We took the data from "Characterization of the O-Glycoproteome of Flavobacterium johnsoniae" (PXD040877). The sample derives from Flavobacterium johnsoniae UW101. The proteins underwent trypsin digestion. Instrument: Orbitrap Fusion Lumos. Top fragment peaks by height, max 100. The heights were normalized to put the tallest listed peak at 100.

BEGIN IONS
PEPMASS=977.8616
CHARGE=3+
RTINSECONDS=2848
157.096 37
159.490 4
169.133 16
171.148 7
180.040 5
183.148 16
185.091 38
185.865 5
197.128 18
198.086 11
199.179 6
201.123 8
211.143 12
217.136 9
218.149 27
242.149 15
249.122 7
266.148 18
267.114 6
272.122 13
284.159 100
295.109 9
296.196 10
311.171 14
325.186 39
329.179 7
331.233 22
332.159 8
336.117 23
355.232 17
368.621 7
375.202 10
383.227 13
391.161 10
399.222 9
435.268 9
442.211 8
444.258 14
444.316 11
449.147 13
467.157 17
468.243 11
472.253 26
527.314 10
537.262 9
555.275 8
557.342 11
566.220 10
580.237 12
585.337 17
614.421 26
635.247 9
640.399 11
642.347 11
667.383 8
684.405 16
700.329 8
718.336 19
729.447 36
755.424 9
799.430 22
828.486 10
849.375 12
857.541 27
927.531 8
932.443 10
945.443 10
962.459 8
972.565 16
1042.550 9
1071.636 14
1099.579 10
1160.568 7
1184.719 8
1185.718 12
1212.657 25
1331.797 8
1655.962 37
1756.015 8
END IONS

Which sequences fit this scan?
{"SPVVGDYMLQSVPLNFLVDKN(+0.98)GIIIAK": 0.99}

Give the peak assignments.
284.159 b3
325.186 internal PLN
185.091 b2
157.096 a2
1655.962 y15
729.447 y7
857.541 y8
218.149 y2
614.421 y6
472.253 internal PLNF
336.117 internal GDY
331.233 y3
718.336 b7
266.148 b3-H2O
197.128 internal PV
355.232 a4
467.157 internal GDYM
585.337 internal PLNFL
169.133 internal PV-CO
183.148 internal PL-CO
972.565 y9
684.405 internal PLNFLV
242.149 internal LQ
1071.636 y10
311.171 internal LQS-H2O
383.227 b4
272.122 internal VGD
849.375 b8
211.143 internal PL
468.243 internal PVVGD
444.316 y4
527.314 y10-H2O++
375.202 internal LNF
828.486 y15++
296.196 internal PVV
399.222 internal N(+0.98)GII
295.109 internal YM
537.262 b6-H2O
700.329 b7-H2O
1331.797 y12
555.275 b6
962.459 b9
201.123 y2-NH3
1184.719 y11
329.179 internal LQS
267.114 internal YM-CO

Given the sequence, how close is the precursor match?
The theoretical m/z is 977.8682, which gives an error of -6.7 ppm.

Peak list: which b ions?
b2, b3, b4, b6, b7, b8 and b9.